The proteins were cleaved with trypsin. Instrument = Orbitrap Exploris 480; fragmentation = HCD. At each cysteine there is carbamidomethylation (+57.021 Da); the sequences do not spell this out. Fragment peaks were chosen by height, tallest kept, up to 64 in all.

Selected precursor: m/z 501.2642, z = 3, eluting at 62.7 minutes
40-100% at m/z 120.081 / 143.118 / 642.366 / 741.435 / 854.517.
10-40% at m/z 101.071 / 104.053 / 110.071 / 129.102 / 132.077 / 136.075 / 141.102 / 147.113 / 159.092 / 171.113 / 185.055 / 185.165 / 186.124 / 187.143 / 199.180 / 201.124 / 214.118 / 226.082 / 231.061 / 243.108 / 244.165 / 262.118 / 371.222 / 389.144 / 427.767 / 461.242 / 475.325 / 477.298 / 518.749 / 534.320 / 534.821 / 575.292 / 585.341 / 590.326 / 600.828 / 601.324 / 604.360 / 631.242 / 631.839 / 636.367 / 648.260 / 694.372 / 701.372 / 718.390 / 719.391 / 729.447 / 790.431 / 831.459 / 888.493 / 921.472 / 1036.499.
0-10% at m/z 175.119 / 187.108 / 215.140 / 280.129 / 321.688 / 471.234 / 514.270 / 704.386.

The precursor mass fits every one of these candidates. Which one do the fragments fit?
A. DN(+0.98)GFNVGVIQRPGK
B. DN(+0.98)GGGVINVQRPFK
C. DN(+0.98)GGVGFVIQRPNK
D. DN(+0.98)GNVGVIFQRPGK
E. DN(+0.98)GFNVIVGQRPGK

E
Count the b and y ions that match: 9 for A, 4 for B, 8 for C, 4 for D and 13 for E.

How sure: 0.98
Peak identities:
- 741.44: y7
- 642.37: y6
- 120.08: imm. F
- 854.52: y8
- 129.10: y1-H2O
- 147.11: y1
- 186.12: y2-H2O
- 636.37: y12(2+)
- 427.77: y8(2+)
- 371.22: y7(2+)
- 648.26: b6
- 101.07: imm. Q
- 585.34: y5
- 534.82: y10(2+) M+1
- 477.30: y9(2+)
- 231.06: b2
- 534.32: y10(2+)
- 631.24: b6-NH3
- 321.69: y6(2+)
- 187.11: y2-NH3